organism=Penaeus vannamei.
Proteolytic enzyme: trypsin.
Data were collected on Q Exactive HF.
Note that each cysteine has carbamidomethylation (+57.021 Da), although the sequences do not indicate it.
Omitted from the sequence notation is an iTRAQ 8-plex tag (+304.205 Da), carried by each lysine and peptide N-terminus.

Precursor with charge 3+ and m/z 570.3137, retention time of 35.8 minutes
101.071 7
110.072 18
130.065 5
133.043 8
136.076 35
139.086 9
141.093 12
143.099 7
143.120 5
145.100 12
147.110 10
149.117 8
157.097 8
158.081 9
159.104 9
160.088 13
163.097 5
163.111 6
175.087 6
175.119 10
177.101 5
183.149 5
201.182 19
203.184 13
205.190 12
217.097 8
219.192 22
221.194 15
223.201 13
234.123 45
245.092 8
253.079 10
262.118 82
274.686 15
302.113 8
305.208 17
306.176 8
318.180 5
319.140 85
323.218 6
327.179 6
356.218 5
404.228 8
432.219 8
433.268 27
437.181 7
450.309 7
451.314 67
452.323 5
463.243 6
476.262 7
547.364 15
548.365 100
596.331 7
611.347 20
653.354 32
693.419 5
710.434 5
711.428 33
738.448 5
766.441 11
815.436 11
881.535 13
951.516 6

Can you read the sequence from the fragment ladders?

The precursor at m/z 570.3137 with charge 3+ has a neutral mass of 1707.919 Da.

We read the y series from the C-terminus, starting from water plus a proton (19.018):
y1 451.314: +432.296 = K(+304.21)
y2 611.347: +160.033 = C(+57.02)
y4 815.436: +204.089 = a gap that may be F + G (this step gives no order)
Subtract the last y ion from the whole peptide (MH+): 893.49 = an unread stretch

Beginning at a proton (1.007), read the b ions from the N-terminus:
b1 433.268: +432.261 = Q with the terminal +304.21
b2 596.331: +163.063 = Y
b3 653.354: +57.023 = G
b4 766.441: +113.087 = L/I
b6 951.516: +185.075 = a gap that may be A + N, or G + Q (this step gives no order)
MH+ - H2O - last b ion: 739.40 = an unread stretch

Across the two ladders, b 766.441 to the complement of y 815.436: 128.06 = Q
Across the two ladders, b 951.516 to the complement of y 815.436: 57.02 = G
Across the two ladders, b 951.516 to the complement of y 611.347: 147.07 = F

Spectrum assigned to QYGIQGFCK (calc. 1707.923 Da). The masses do not tell L from I, so that choice is not read from the ladders.

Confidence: 99%
Explained peaks:
m/z 101.071: imm Q
m/z 133.043: imm C(cam)
m/z 136.076: imm Y
m/z 306.176: y2^2
m/z 433.268: b1
m/z 451.314: y1
m/z 596.331: b2
m/z 611.347: y2
m/z 653.354: b3
m/z 766.441: b4
m/z 815.436: y4
m/z 951.516: b6